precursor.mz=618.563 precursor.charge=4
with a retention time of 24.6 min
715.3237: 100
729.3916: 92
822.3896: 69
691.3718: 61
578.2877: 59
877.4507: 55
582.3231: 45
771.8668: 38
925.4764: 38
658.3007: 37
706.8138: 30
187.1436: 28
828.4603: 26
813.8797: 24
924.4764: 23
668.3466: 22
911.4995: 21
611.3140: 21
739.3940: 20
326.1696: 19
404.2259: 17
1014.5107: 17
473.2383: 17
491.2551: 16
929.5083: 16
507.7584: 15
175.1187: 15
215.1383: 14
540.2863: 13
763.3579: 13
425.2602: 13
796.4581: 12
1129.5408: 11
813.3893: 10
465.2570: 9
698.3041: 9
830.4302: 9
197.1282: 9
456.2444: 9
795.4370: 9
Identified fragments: y1 175.1187 | y4 404.2259 | y5 491.2551 | y6 578.2877 | y7 691.3718 | y8 877.4507 | y9 1014.5107 | y9++ 507.7584 | y10 1129.5408 | y12++ 658.3007 | y13++ 715.3237 | y14++ 771.8668 | y15++ 822.3896 | b6 582.3231 | b7 729.3916 | b8 828.4603 | b9 929.5083 | b9++ 465.2570 | y13-NH3++ 706.8138 | y14-NH3++ 763.3579 | y15-H2O++ 813.3893 | y15-NH3++ 813.8797 | b9-H2O 911.4995 | internal TL-CO 187.1436 | internal PV 197.1282 | internal TL 215.1383 | internal PVE 326.1696 | internal PVEF 473.2383
Sequence: AGKPVEFVTLNGEDHWLSSGATR
Confidence in the match: 99%
Also possible: none
Calculated monoisotopic mass: 2470.2241 Da | Share of listed intensity explained: 82% | Bond coverage: 14 of 22 | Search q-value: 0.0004 | Protein's organism: Caulobacter vibrioides | Measured neutral mass: 2470.223 Da | Stretches of unproven order: A1-E6, G12-E13, G20-T22
Apparently also in the isolation window: ELDRPALEWAQDHLR [z=3] - y3 425.2602 | y4 540.2863 | b5 611.3140 | y5 668.3466 | b7 795.4370 | b8 924.4764

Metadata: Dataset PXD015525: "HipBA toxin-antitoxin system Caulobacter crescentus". Taxon: Caulobacter vibrioides NA1000. Sample conditions: strain: NA1000; material: cells; genotype: wild type; time: exponential phase; medium: PYE; extract: SCX fraction, IMAC phosphopeptide enrichment. Protease: trypsin. Instrument: Q Exactive (fragmentation by HCD).